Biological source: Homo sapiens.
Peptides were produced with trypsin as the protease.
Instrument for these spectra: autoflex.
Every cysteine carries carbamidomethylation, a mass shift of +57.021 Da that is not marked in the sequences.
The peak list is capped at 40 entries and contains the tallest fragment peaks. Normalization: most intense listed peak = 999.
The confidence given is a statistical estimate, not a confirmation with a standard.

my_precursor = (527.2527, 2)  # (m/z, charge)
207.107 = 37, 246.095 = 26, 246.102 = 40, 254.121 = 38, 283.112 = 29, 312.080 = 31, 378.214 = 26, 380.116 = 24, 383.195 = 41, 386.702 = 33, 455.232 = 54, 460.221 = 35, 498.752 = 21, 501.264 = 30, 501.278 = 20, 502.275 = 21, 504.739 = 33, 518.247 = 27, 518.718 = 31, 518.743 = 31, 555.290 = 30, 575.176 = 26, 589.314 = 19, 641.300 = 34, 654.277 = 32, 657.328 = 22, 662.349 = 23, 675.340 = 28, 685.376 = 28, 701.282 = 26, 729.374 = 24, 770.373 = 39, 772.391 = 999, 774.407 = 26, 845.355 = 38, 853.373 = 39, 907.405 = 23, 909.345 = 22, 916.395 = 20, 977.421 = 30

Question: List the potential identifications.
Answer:
1. GSHPSSTPQR 0.99

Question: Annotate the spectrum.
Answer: a3 (254.121), y7(2+) (386.702), y8(2+) (455.232), y9(2+) (498.752), y4 (501.278), parent-H2O(2+) (518.247), parent-NH3(2+) (518.743), b7 (654.277), y6-H2O (657.328), y6 (675.340), y7 (772.391)

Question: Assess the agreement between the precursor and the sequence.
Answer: Theoretical m/z = 527.2572, thus error = -8.6 ppm.